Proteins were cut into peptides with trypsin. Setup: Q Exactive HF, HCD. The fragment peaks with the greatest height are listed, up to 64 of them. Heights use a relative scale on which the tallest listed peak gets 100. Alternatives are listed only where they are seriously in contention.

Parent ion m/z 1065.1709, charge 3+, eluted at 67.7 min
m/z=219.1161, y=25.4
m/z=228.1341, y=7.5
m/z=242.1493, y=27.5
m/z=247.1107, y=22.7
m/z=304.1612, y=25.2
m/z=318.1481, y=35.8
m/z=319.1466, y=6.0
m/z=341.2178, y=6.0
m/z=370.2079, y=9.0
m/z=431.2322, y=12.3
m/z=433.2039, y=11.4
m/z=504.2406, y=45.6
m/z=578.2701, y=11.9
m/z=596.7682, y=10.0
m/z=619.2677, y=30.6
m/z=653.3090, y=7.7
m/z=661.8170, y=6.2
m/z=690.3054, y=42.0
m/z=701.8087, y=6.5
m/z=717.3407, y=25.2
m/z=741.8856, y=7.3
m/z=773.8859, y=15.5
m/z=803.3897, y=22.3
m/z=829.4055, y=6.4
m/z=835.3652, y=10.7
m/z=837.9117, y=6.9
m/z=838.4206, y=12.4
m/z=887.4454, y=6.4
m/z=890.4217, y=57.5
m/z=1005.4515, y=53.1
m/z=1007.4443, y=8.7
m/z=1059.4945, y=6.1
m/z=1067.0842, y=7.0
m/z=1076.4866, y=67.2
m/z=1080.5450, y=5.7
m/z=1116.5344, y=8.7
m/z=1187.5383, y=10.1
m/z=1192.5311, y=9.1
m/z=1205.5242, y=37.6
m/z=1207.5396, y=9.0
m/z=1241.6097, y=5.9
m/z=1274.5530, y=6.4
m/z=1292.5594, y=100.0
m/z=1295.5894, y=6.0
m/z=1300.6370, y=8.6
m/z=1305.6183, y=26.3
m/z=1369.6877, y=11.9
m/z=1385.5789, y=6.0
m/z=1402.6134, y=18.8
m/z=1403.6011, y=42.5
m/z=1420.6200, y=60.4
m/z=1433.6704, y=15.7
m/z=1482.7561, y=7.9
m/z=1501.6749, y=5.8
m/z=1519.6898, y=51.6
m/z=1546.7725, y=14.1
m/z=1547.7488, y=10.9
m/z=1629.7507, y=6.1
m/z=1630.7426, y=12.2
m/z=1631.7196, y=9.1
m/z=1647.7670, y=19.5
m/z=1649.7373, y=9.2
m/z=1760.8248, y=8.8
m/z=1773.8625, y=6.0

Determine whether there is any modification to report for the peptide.
Yes, list oxidation on M1 and oxidation on M5.

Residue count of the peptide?
28 amino acid residues.

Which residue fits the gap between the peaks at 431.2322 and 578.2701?
Delta = 147.0379; match: methionine (M) with oxidation (residue mass 147.0354).

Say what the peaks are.
- a2, 219.1161
- internal QV, 228.1341
- internal LQ, 242.1493
- b2, 247.1107
- y2, 304.1612
- b3, 318.1481
- internal LQV, 341.2178
- internal QLQ, 370.2079
- b4, 431.2322
- y3, 433.2039
- y4, 504.2406
- b5, 578.2701
- b10^2, 596.7682
- y5, 619.2677
- b11^2, 653.3090
- y6, 690.3054
- y13-H2O^2, 701.8087
- b12^2, 717.3407
- b13^2, 773.8859
- y7, 803.3897
- b14-NH3^2, 829.4055
- b7, 835.3652
- b14^2, 837.9117
- b14^2 13C, 838.4206
- b15^2, 887.4454
- y8, 890.4217
- y9, 1005.4515
- y10, 1076.4866
- b10, 1192.5311
- y11, 1205.5242
- y12-H2O, 1274.5530
- y12, 1292.5594
- b11, 1305.6183
- y13-H2O, 1402.6134
- y13-NH3, 1403.6011
- y13, 1420.6200
- b12, 1433.6704
- b13-CH4SO, 1482.7561
- y14-H2O, 1501.6749
- y14, 1519.6898
- b13, 1546.7725
- y15-H2O, 1629.7507
- y16, 1760.8248

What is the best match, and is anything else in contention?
{"M(+15.99)VALM(+15.99)QEKNDLQLQVQSEADSLADAEER": "high"}

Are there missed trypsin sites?
The count is 1, after K8.

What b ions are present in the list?
b2, b3, b4, b5, b7, b10, b11, b12, b13, b14 and b15.

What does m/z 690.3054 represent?
You are looking at y6 at m/z 690.3054, which corresponds to the last 6 residues (ADAEER), charge 1+.

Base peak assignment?
The ion observed at m/z 1292.5594 is y12. It represents the last 12 residues (SEADSLADAEER), charge 1+.